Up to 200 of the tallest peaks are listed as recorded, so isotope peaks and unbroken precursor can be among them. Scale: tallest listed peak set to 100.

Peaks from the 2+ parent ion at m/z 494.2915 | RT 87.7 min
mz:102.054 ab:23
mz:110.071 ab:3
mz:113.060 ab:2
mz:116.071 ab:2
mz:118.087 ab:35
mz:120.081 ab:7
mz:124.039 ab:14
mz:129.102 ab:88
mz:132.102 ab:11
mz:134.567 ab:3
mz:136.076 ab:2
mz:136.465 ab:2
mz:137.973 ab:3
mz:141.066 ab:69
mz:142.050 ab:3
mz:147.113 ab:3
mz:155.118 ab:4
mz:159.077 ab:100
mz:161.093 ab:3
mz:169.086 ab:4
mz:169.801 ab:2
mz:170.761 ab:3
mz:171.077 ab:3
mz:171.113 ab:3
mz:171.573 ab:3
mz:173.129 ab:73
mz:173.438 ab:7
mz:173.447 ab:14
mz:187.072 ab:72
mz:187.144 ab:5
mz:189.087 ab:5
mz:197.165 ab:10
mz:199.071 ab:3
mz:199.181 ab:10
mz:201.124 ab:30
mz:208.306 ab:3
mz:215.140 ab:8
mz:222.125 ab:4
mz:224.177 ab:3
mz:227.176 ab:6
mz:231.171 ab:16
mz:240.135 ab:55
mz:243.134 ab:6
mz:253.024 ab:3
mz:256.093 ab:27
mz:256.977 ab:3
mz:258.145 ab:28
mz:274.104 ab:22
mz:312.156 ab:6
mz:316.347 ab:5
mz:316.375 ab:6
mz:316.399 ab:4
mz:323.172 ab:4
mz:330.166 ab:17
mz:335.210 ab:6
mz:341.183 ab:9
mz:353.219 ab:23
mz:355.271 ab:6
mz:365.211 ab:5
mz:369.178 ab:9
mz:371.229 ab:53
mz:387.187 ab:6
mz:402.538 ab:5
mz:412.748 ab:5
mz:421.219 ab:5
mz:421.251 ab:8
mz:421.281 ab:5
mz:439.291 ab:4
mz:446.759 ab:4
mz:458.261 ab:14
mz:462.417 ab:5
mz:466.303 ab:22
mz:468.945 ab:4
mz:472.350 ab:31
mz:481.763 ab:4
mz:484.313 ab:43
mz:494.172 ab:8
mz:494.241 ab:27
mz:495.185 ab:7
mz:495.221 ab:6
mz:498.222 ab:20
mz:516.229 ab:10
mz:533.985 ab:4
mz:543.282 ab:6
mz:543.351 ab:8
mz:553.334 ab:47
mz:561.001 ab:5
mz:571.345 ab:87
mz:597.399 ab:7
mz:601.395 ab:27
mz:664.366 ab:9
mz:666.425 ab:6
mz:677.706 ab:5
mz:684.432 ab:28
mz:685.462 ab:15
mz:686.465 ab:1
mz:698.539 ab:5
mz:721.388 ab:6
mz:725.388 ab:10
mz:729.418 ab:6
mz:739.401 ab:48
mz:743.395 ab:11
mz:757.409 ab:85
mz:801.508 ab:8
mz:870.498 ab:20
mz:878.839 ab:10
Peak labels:
118.087  y(1)
231.171  y(2)
472.350  y(4)
601.395  y(5)
801.508  y(7)
187.072  b(2)
274.104  b(3)
387.187  b(4)
516.229  b(5)
757.409  b(7)
870.498  b(8)
256.093  b(3)-H2O
369.178  b(4)-H2O
498.222  b(5)-H2O
739.401  b(7)-H2O
159.077  a(2)
729.418  a(7)
312.156  int(ESL-H2O)
330.166  int(ESL)
353.219  int(LEK-H2O)
355.271  int(KLL)
371.229  int(LEK)
458.261  int(SLEK)
484.313  int(LEKL)
102.054  E immonium
Candidate: GESLEKLLV (confidence 0.99)
Molecular formula: C44H78N10O15 | Theoretical neutral mass: 986.5648 Da | Precursor error: +3.7 ppm | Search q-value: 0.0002 | Protein: Regulator of G-protein signaling 3 (RGS3, P49796) | Protein positions: 1071-1079 | Taxon: Homo sapiens

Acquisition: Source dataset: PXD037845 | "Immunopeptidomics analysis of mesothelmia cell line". Source species: Homo sapiens. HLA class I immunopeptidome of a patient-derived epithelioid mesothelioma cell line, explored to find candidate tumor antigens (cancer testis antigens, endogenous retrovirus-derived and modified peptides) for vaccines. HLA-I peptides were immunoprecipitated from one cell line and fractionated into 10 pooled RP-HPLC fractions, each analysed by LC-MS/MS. These peptides were analyzed without prior protease digestion. Spectra were acquired on Orbitrap Fusion.